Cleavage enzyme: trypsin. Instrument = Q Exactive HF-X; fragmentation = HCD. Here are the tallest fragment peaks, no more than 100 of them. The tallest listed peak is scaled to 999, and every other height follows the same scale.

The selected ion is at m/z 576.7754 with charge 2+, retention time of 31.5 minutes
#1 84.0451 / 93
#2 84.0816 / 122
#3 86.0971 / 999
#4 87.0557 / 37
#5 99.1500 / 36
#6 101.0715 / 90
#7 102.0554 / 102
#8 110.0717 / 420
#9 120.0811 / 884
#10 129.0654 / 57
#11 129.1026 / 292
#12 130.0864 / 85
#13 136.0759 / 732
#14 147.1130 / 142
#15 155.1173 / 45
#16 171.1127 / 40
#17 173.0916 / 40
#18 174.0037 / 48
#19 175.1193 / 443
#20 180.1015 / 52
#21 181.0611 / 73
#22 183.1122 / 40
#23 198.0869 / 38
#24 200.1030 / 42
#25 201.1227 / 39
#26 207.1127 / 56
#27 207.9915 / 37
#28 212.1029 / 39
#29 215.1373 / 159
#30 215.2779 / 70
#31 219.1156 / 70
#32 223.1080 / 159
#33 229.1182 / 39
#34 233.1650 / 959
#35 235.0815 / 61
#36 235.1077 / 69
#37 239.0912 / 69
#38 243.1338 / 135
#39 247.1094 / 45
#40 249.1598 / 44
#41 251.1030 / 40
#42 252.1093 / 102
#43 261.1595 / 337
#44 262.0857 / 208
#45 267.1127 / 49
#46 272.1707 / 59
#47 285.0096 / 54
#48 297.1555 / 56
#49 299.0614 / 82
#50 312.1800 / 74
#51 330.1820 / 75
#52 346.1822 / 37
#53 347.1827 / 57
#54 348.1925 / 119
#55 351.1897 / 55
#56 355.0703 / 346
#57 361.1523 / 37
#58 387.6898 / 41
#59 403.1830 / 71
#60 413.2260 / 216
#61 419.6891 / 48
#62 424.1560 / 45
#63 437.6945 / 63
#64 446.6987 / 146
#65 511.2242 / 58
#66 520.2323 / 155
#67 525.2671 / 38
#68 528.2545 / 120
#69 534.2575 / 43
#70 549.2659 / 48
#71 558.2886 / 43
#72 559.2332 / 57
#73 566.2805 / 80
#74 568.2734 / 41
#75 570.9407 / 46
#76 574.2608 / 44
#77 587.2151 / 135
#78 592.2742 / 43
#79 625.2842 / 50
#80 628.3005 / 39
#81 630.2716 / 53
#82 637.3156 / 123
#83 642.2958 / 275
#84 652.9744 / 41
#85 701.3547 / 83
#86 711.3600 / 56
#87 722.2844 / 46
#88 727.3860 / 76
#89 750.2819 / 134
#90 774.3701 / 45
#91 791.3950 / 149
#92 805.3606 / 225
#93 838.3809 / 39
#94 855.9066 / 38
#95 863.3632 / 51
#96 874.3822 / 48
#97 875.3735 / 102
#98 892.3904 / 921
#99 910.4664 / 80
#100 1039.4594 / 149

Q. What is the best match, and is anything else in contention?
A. LFSYNDTHR
ID confidence: very high, 99%
Alternatives: none

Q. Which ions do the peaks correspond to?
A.
86.0971 → immonium L/I
233.1650 → a2+
892.3904 → y7+
120.0811 → immonium F
136.0759 → immonium Y
175.1193 → y1+
110.0717 → immonium H
261.1595 → b2+
642.2958 → y5+
805.3606 → y6+
413.2260 → y3+
223.1080 → int SY-CO
520.2323 → y8++
1039.4594 → y8+
446.6987 → y7++
528.2545 → y4+
348.1925 → b3+
875.3735 → y7-NH3+
330.1820 → b3-H2O+
312.1800 → y2+
403.1830 → y6++
235.1077 → int FS
437.6945 → y7-H2O++
511.2242 → y4-NH3+
207.1127 → int FS-CO
874.3822 → y7-H2O+
251.1030 → int SY
87.0557 → immonium N